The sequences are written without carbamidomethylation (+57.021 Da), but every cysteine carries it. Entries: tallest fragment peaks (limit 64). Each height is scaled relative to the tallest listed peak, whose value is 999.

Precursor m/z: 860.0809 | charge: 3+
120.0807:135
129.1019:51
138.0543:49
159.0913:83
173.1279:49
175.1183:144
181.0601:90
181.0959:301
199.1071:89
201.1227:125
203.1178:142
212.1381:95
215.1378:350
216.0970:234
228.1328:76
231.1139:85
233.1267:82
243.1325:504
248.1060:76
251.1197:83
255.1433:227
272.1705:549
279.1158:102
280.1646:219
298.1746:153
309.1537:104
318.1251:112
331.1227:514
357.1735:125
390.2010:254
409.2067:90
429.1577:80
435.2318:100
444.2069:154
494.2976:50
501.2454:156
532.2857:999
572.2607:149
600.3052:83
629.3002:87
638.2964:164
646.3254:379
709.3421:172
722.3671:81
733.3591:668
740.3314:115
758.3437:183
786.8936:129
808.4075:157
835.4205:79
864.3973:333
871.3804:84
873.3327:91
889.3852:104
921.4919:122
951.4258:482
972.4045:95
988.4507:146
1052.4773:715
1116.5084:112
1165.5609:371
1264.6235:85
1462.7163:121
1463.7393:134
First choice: SQDLQWMVQPTVITSMSNPYPR
Certainty: 99%
Mods: none | Monoisotopic mass: 2577.2356 Da | Precursor error: -5.7 ppm | Bond coverage: 19 of 21 | Protein: Fos-related antigen 2 (FOSL2, P15408) | Order taken from the database: S1-Q2, P10-T11
Fragment matches:
120.0807:135 "?"
129.1019:51 "?"
138.0543:49 "?"
159.0913:83 "imm(W)"
173.1279:49 "internal TV-CO"
175.1183:144 "y1"
181.0601:90 "?"
181.0959:301 "internal PT-H2O"
199.1071:89 "internal PT"
201.1227:125 "internal TV"
203.1178:142 "?"
212.1381:95 "?"
215.1378:350 "internal IT"
216.0970:234 "b2"
228.1328:76 "internal VQ"
231.1139:85 "internal MV"
233.1267:82 "?"
243.1325:504 "?"
248.1060:76 "?"
251.1197:83 "?"
255.1433:227 "y2-NH3"
272.1705:549 "y2"
279.1158:102 "?"
280.1646:219 "internal PTV-H2O"
298.1746:153 "internal PTV"
309.1537:104 "?"
318.1251:112 "internal WM"
331.1227:514 "b3"
357.1735:125 "internal QDL"
390.2010:254 "?"
409.2067:90 "?"
429.1577:80 "?"
435.2318:100 "y3"
444.2069:154 "b4"
494.2976:50 "?"
501.2454:156 "?"
532.2857:999 "y4"
572.2607:149 "b5"
600.3052:83 "?"
629.3002:87 "y5-NH3"
638.2964:164 "?"
646.3254:379 "y5"
709.3421:172 "?"
722.3671:81 "?"
733.3591:668 "y6"
740.3314:115 "b6-H2O"
758.3437:183 "b6"
786.8936:129 "y14-H2O^2"
808.4075:157 "?"
835.4205:79 "?"
864.3973:333 "y7"
871.3804:84 "b7-H2O"
873.3327:91 "?"
889.3852:104 "b7"
921.4919:122 "?"
951.4258:482 "y8"
972.4045:95 "?"
988.4507:146 "b8"
1052.4773:715 "y9"
1116.5084:112 "b9"
1165.5609:371 "y10"
1264.6235:85 "y11"
1462.7163:121 "y13"
1463.7393:134 "?"

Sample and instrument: Organism of origin: Homo sapiens. Fragmentation type: HCD.